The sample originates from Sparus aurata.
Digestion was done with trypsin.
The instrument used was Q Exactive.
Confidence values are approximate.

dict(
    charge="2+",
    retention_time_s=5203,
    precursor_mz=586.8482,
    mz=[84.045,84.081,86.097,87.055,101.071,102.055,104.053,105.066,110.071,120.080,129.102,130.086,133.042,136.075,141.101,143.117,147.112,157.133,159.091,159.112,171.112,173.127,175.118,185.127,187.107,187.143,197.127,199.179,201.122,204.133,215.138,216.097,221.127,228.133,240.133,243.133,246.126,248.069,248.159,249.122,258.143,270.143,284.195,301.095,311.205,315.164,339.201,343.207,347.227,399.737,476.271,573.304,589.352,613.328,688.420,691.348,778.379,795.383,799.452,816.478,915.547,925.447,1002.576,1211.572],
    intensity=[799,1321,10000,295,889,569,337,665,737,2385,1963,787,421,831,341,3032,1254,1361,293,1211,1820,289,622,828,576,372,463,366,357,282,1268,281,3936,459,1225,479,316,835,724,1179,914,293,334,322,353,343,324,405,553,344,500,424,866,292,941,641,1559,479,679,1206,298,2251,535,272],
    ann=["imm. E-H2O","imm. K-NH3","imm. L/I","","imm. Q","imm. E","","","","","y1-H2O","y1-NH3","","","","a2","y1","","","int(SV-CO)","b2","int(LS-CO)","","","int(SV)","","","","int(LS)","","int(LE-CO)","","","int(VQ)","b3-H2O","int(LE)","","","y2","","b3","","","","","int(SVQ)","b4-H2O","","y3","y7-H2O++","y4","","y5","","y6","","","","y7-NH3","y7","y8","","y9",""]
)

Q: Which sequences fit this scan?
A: {"GLSVQVLEVTK": "99%"}